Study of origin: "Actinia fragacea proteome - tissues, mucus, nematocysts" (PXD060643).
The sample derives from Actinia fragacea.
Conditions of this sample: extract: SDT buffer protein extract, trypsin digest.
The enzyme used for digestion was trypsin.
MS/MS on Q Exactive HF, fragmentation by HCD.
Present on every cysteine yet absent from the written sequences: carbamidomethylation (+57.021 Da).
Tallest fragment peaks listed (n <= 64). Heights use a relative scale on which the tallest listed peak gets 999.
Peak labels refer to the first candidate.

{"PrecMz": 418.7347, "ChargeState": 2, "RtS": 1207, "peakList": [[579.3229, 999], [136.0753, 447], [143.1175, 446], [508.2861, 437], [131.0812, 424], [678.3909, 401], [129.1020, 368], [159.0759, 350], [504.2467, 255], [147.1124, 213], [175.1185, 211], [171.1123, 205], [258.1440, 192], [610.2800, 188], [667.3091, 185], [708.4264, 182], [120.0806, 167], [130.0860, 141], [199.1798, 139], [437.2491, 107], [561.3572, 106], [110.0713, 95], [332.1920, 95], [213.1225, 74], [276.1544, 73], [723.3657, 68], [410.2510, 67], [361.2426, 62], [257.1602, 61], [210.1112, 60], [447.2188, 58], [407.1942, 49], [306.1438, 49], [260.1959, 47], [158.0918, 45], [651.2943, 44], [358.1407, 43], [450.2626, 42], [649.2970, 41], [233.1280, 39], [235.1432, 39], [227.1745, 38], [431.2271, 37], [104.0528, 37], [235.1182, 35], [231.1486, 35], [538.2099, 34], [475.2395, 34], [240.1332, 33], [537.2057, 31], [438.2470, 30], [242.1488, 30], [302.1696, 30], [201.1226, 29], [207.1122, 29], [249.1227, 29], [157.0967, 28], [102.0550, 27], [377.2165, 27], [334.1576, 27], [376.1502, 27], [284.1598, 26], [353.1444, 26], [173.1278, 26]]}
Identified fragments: y1 175.1185, y3 437.2491, y4 508.2861, y5 579.3229, y6 678.3909, b2 159.0759, b3 258.1440, y1-NH3 158.0918, y2-NH3 257.1602, b3-H2O 240.1332, a2 131.0812, internal AV-CO 143.1175, internal AV 171.1123, internal AVA 242.1488, internal AAY 306.1438, imm Y 136.0753
Sequence: SAVAAYVR
Posterior probability: 99%
Mods: none
Elemental formula: C37H61N11O11
Calculated mass: 835.4552 Da
Explained intensity: 55%
Cleavages seen: 5 of 7
From protein: Mucin-5AC-like (LOC116293413, A0A6P8HLS4)
Stretches of unproven order: S1-A2, Y6-V7